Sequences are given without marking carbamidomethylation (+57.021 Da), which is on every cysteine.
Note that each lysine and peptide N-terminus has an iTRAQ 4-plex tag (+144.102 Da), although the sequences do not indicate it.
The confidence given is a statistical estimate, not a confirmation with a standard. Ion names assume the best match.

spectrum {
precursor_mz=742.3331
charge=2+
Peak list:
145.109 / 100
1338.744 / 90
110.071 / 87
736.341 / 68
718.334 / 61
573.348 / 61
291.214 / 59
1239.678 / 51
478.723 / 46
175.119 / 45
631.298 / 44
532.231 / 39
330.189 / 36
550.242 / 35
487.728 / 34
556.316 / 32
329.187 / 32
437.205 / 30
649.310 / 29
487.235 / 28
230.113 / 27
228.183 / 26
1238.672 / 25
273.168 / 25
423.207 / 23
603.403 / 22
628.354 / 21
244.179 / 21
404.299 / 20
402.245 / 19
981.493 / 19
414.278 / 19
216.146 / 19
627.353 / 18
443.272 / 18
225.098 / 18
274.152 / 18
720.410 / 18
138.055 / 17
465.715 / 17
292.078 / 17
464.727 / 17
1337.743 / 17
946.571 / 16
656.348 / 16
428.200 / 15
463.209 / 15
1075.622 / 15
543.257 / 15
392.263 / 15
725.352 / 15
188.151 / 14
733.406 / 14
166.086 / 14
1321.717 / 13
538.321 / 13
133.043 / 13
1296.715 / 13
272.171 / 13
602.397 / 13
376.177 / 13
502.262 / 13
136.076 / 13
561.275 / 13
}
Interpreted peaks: y1+ (166.086), b1+ (216.146), b2+ (376.177), b3+ (463.209), b4+ (550.242), b5+ (649.310), b6+ (736.341), b7++ (437.205), b8++ (487.728), b4-H2O+ (532.231), b5-H2O+ (631.298), b6-H2O+ (718.334), b7-H2O++ (428.200), b8-H2O++ (478.723), a1+ (188.151), immonium H (110.071), immonium C(cam) (133.043), tag ion (145.109)
Peptide call: ACSSVSHTQESF
Estimated probability: 0.99
Other possibilities: none
Modifications: only the fixed ones
Calculated mass: 1482.6531 Da
Intensity explained: 38%
Residues the ladder does not order: Q9-S11

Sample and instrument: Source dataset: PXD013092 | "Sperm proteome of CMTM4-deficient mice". The biological material was derived from Mus musculus. The sample: material: sperm; itraq mix: Cmtm4 knockout and wild type. Digestion was done with trypsin. Instrument | Q Exactive.